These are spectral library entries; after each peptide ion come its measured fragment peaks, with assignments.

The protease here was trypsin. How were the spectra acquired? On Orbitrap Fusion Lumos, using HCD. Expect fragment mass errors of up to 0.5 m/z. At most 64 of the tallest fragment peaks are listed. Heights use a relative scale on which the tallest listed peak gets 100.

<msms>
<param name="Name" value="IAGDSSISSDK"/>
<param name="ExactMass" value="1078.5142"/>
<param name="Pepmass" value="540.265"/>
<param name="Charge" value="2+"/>
<m_z>157.09 173.14 175.05 185.15 186.08 219.12 228.24 246.21 262.26 267.13 277.18 290.17 294.34 295.16 298.26 302.08 310.28 311.21 347.12 349.20 357.26 377.23 390.32 394.23 400.20 405.20 418.32 436.23 437.20 442.22 460.23 469.30 476.20 485.30 498.93 500.38 508.76 513.28 522.43 530.97 531.87 549.41 550.22 583.41 589.39 598.16 636.40 703.41 723.41 724.41 779.52 804.42 820.38 838.46 839.45 877.39 895.46 896.44 897.39 948.39 949.57 966.51 967.49 968.41</m_z>
<h>34 3 4 24 3 6 6 50 3 22 3 3 4 56 2 3 3 2 3 7 3 10 7 12 3 3 3 22 3 2 3 11 6 3 4 2 4 4 7 5 5 5 3 4 3 2 9 4 21 8 13 7 3 9 4 6 100 58 6 4 4 85 40 5</h>
<annotation>"a2+" "" "" "b2+" "" "" "" "" "y2+" "" "" "" "" "" "" "" "" "" "" "y3+" "b4+" "" "" "" "" "" "y4-H2O+" "y4+" "y4+ iso1" "" "" "" "" "" "" "" "" "b6-H2O+" "" "" "" "y5+" "y5+ iso1" "" "" "" "y6+" "a8+" "y7+" "y7+ iso1" "" "" "y8-H2O+" "y8+" "y8+ iso1" "y9-H2O+" "y9+" "y9+ iso1" "" "y10-H2O+" "" "y10+" "y10+ iso1" ""</annotation>
</msms>
Posterior probability: 99%

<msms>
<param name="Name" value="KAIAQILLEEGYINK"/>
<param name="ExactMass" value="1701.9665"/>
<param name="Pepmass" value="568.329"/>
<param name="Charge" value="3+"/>
<m_z>185.10 199.23 200.16 215.19 226.23 227.18 242.25 243.21 244.20 256.48 261.16 313.30 342.24 355.32 370.03 374.25 384.28 426.33 433.17 455.31 469.32 495.37 512.38 513.36 537.38 539.33 542.43 550.35 551.44 592.31 594.39 595.38 597.45 608.48 625.49 626.46 627.46 638.39 683.41 705.39 706.36 723.45 724.41 738.55 739.57 740.52 763.45 764.40 796.53 834.48 835.43 851.72 852.51 853.47 854.46 925.52 933.50 934.51 965.56 966.51 967.49 980.62 1078.60 1079.59</m_z>
<h>6 8 16 7 7 7 7 15 8 9 29 18 10 10 10 21 10 12 8 8 8 11 49 14 9 8 26 8 8 7 36 12 9 9 100 35 9 7 13 11 8 40 19 66 29 7 12 7 7 19 8 21 56 28 8 8 14 8 52 29 10 10 10 6</h>
<annotation>"" "" "b2+" "" "" "" "" "y2-H2O+" "" "" "y2+" "b3+" "" "" "b7++" "y3+" "b4+" "b8++" "" "" "" "b5-NH3+" "b5+" "b5+ iso1" "y4+" "" "" "" "" "" "y5+" "y5+ iso1" "a6+" "b6-NH3+" "b6+" "b6+ iso1" "" "" "" "y6-H2O+" "" "y6+" "y6+ iso1" "b7+" "b7+ iso1" "" "" "" "" "y7-H2O+" "y7-H2O+ iso1" "b8+" "y7+" "y7+ iso1" "" "" "" "" "y8+" "y8+ iso1" "" "b9+" "y9+" "y9+ iso1"</annotation>
</msms>
Posterior probability: 99%

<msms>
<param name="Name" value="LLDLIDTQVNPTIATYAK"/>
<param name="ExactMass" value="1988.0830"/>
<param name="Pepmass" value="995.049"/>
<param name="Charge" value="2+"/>
<m_z>199.17 201.12 227.22 229.09 295.22 312.19 342.25 343.19 345.15 381.19 382.13 408.22 410.29 427.28 428.28 443.22 455.26 456.28 457.26 482.30 483.32 523.35 540.35 541.27 553.32 554.26 558.26 568.38 570.33 571.36 629.34 666.41 668.36 669.41 671.39 672.43 683.42 766.54 767.51 785.49 864.56 865.55 894.55 912.52 978.54 979.53 999.64 1011.69 1077.65 1078.63 1188.63 1205.68 1206.69 1213.65 1306.72 1307.81 1360.78 1403.83 1404.81 1421.81 1422.77 1530.84 1534.87 1535.83</m_z>
<h>17 7 16 9 5 6 100 12 6 8 5 6 6 30 5 6 42 9 10 17 6 7 14 6 32 10 8 8 7 5 6 11 5 10 8 5 7 5 6 7 57 16 5 6 45 15 6 5 37 18 7 22 8 7 28 13 8 8 9 61 38 5 24 16</h>
<annotation>"a2+" "y2-NH3+" "b2+" "" "" "" "b3+" "" "" "y3+" "" "" "" "a4+" "" "" "b4+" "b4+ iso1" "" "y4+" "y4+ iso1" "" "a5+" "" "y5+" "y5+ iso1" "" "b5+" "" "" "" "y6+" "" "" "" "" "b6+" "b7-H2O+" "y7+" "" "y8+" "y8+ iso1" "b8-H2O+" "b8+" "y9+" "y9+ iso1" "" "b9+" "y10+" "y10+ iso1" "y11-NH3+" "y11+" "y11+ iso1" "" "y12+" "y12+ iso1" "" "y13-H2O+" "y13-NH3+" "y13+" "y13+ iso1" "" "y14+" "y14+ iso1"</annotation>
</msms>
Posterior probability: 99%

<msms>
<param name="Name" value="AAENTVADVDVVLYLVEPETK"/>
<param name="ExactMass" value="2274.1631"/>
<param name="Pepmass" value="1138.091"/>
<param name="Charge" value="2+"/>
<m_z>469.28 474.27 487.13 558.28 568.33 585.42 586.27 603.40 604.30 617.10 632.15 641.39 645.52 666.36 681.54 702.44 703.42 708.34 712.39 713.85 718.96 729.09 738.03 755.74 759.52 760.79 772.11 776.41 788.45 789.69 797.13 807.35 813.49 815.59 816.38 835.42 840.30 852.58 857.56 862.62 867.23 872.60 875.75 895.23 903.69 917.38 926.66 954.64 961.68 978.52 979.76 989.64 1007.12 1076.42 1091.67 1115.50 1121.58 1190.69 1404.85 1618.84 1619.91 1689.99 1691.02 1691.97</m_z>
<h>29 100 24 22 37 32 32 38 28 24 25 23 28 22 22 34 27 26 32 24 26 38 26 22 25 26 26 27 25 22 24 28 25 28 30 25 26 24 29 22 24 26 23 23 26 26 34 24 30 35 35 23 21 23 39 22 30 36 29 30 28 70 63 22</h>
<annotation>"b5-H2O+" "y4+" "" "a6+" "b6-H2O+" "" "b6+" "y5+" "" "" "" "" "y11++" "" "" "y6+" "" "" "" "" "" "" "" "" "" "" "" "" "" "" "" "" "" "y7+" "" "" "" "" "" "" "" "" "" "y16++" "" "" "" "" "" "y8+" "" "" "" "" "y9+" "" "" "y10+" "y12+" "y14+" "y14+ iso1" "y15+" "y15+ iso1" ""</annotation>
</msms>
Posterior probability: 99%

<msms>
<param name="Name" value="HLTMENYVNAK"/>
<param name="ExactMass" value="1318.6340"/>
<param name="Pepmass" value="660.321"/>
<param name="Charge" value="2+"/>
<m_z>201.16 215.13 218.20 223.17 229.13 230.10 251.18 252.18 263.15 290.11 315.21 325.26 330.18 332.23 342.22 343.18 344.18 352.31 376.24 377.17 401.23 413.20 414.31 415.27 425.26 431.38 441.26 442.41 443.29 486.47 514.30 565.15 594.28 611.35 616.46 633.42 639.35 642.59 643.45 651.19 651.96 708.43 709.44 726.41 727.36 837.53 861.42 874.40 889.37 890.44 901.57 903.44 923.40 968.49 988.48 989.58 1005.52 1051.61 1069.54 1070.56 1092.53 1102.52 1182.58 1183.57</m_z>
<h>12 9 35 84 21 10 88 9 10 12 16 9 26 34 25 32 24 12 10 11 11 13 19 18 10 28 9 19 18 12 19 25 19 11 10 31 16 19 9 25 23 12 11 31 10 12 10 19 31 14 11 10 11 25 16 10 13 9 100 44 14 12 31 17</h>
<annotation>"y2-NH3+" "" "y2+" "a2+" "" "" "b2+" "" "" "" "y3-NH3+" "" "" "y3+" "" "" "" "b3+" "" "" "" "y4-H2O+" "y4-NH3+" "" "" "y4+" "" "" "" "" "" "" "y5+ or b5-H2O+" "" "" "" "" "" "" "" "" "y6+" "" "b6+" "b6+ iso1" "y7+" "a7+" "" "b7+" "b7+ iso1" "" "" "" "y8+" "b8+" "b8+ iso1" "" "" "y9+" "y9+ iso1" "" "b9+" "y10+" "y10+ iso1"</annotation>
</msms>
Posterior probability: 99%

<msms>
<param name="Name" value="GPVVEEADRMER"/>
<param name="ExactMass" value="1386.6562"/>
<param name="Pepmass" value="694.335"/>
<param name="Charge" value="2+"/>
<m_z>155.04 168.04 175.13 226.17 244.16 254.17 255.10 282.19 296.24 325.20 389.19 435.24 453.79 504.95 512.03 514.42 549.28 562.56 568.06 574.37 591.31 592.24 597.74 599.62 603.46 611.25 617.38 634.31 645.46 646.39 654.53 662.26 666.27 673.37 676.60 677.46 685.63 686.33 760.38 777.44 797.36 846.40 889.40 906.46 953.49 975.48 993.44 1017.63 1018.46 1019.46 1027.56 1035.46 1056.54 1092.43 1117.61 1118.61 1134.61 1185.56 1186.56 1213.63 1214.51 1216.62 1217.84 1231.60</m_z>
<h>51 15 81 17 14 91 13 13 26 34 22 15 31 18 23 16 14 15 31 18 100 16 20 15 15 13 19 13 20 13 42 12 20 13 41 19 91 22 28 12 30 15 39 21 12 22 12 17 73 27 14 23 16 13 84 44 17 31 21 84 43 19 13 26</h>
<annotation>"b2+" "" "y1+" "a3+" "" "b3+" "" "" "" "a4+" "y6++" "y3+" "y7++" "" "" "" "" "" "y9++" "y4-NH3+" "y4+" "y4+ iso1" "" "" "" "b6+" "y10++" "" "" "" "" "" "" "" "" "" "precursor-H2O++" "" "y6-NH3+" "y6+" "b8+" "" "y7-NH3+" "y7+" "b9+" "" "" "" "y8-NH3+" "y8-NH3+ iso1" "" "y8+" "a10+" "" "" "" "y9+" "" "" "b11+" "b11+ iso1" "y10-NH3+" "" ""</annotation>
</msms>
Posterior probability: 99%